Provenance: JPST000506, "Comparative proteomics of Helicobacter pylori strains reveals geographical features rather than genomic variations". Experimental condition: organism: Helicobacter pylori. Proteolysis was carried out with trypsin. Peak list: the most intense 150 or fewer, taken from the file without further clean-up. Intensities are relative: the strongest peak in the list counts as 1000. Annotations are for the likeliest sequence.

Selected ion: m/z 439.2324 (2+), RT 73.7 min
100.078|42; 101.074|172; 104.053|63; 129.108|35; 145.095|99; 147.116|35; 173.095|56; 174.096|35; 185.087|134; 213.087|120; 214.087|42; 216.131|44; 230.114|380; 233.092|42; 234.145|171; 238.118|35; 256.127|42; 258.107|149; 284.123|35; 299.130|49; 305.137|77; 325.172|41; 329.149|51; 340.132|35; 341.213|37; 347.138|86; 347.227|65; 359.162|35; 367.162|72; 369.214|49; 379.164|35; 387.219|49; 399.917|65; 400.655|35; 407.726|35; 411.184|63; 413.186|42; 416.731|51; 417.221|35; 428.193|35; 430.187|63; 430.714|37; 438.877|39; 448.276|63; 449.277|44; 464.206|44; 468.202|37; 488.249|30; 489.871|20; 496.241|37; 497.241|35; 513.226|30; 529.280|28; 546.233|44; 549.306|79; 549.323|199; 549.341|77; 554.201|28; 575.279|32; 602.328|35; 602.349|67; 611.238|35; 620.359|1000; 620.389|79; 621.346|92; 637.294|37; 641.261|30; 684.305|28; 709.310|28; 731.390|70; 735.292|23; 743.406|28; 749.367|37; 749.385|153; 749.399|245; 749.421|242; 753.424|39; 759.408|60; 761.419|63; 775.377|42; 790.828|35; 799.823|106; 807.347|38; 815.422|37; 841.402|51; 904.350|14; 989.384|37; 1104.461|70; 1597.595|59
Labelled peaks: y1 at 147.12; y2 at 234.15; y3 at 347.23; y4 at 448.28; y5 at 549.32; y6 at 620.36; y7 at 749.40; b2 at 258.11; b3 at 329.15; b4 at 430.19; y2-H2O at 216.13; y6-H2O at 602.35; y7-H2O at 731.39; b5-H2O at 513.23; a2 at 230.11; precursor-NH3 2+ at 430.71
Top candidate: (cam)-AEATTLSK 85%
Modifications: carbamidomethylation on the N-terminus; Elemental formula: C36H64N10O15; Error: -5.7 ppm; Explained intensity: 40%; Bonds covered: 7 of 7; Neutral mass: 876.450 Da; Order not shown by the fragments: none